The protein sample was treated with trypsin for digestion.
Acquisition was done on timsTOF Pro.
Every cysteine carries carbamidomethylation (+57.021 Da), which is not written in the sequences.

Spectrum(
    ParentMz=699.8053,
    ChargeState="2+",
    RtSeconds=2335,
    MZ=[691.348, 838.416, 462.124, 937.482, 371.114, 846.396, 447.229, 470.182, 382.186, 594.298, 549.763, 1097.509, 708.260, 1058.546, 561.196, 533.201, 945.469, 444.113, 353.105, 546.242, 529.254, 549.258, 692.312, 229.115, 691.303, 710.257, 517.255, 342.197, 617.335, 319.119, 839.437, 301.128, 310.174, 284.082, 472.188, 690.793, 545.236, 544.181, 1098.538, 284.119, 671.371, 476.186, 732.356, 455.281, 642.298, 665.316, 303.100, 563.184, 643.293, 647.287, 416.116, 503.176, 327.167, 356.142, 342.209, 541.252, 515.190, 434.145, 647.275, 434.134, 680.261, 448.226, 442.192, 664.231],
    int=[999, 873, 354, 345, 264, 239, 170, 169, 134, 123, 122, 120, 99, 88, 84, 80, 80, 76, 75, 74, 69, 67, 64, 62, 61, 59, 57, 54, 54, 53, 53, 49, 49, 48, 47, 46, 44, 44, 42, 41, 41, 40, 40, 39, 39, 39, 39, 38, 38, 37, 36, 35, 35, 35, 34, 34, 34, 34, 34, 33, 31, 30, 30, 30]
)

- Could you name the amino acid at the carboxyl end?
  Lysine, i.e. K.

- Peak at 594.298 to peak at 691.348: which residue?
  The gap comes to 97.050. The residue that fits is proline (P), residue mass 97.053.

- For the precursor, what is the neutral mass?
  In daltons, 1397.596, from (m/z − 1.00728) × 2.

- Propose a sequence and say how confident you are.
  DGECVFPFHYK (prob. 99%)

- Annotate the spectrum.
  m/z 284.082: b3-H2O
m/z 301.128: HY internal
m/z 310.174: y2
m/z 382.186: PFH internal
m/z 444.113: b4-H2O
m/z 447.229: y3
m/z 462.124: b4
m/z 529.254: FPFH internal
m/z 533.201: a5
m/z 549.258: y8^2
m/z 561.196: b5
m/z 594.298: y4
m/z 642.298: y10^2
m/z 680.261: a6
m/z 690.793: precursor-H2O^2
m/z 691.303: precursor-NH3^2
m/z 691.348: y5
m/z 708.260: b6
m/z 838.416: y6
m/z 937.482: y7
m/z 1097.509: y8

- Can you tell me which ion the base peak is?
  That peak, m/z 691.348, is y5: the last 5 residues (PFHYK), charge 1+.